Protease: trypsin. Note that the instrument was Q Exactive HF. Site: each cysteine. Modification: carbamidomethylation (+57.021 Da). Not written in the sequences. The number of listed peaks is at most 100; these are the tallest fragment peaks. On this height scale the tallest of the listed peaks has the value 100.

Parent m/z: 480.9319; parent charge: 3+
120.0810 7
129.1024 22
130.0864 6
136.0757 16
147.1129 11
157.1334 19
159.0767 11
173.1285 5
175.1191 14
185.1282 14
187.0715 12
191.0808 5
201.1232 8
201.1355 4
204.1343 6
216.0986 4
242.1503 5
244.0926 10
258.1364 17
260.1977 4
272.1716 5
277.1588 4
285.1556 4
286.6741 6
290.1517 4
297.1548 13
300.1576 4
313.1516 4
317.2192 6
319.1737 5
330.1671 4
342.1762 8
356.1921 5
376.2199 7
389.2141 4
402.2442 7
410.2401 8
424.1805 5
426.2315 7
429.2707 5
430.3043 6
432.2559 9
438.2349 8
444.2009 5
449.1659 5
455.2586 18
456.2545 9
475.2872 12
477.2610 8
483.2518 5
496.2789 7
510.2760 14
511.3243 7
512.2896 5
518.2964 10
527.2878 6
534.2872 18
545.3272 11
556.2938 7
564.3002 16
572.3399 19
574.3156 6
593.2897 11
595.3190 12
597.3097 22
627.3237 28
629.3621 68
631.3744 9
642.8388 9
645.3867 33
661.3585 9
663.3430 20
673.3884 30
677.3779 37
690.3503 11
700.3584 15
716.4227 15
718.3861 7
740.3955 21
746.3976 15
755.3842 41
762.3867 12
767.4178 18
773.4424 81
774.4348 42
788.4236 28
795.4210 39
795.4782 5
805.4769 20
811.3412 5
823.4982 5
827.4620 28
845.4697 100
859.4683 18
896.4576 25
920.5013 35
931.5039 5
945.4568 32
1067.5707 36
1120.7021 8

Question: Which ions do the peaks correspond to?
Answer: 147.1129 = y(1), 204.1343 = y(2), 317.2192 = y(3), 475.2872 = y(5), 572.3399 = y(6), 286.6741 = y(6)²⁺, 629.3621 = y(7), 242.1503 = b(3), 356.1921 = b(4), 455.2586 = b(5), 129.1024 = y(1)-H2O, 130.0864 = y(1)-NH3, 740.3955 = y(8)-NH3, 627.3237 = y(14)-NH3²⁺, 438.2349 = b(5)-NH3, 595.3190 = b(7)-H2O

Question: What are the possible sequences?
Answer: LGANVASAQGPTGLGK, 98%
Probably co-isolated: LAGEFDKLSTTQK/3 at m/z 479.93, with 185.1282 = b(2), 376.2199 = y(3), 564.3002 = y(5), 805.4769 = y(7), 920.5013 = y(8), 1067.5707 = y(9)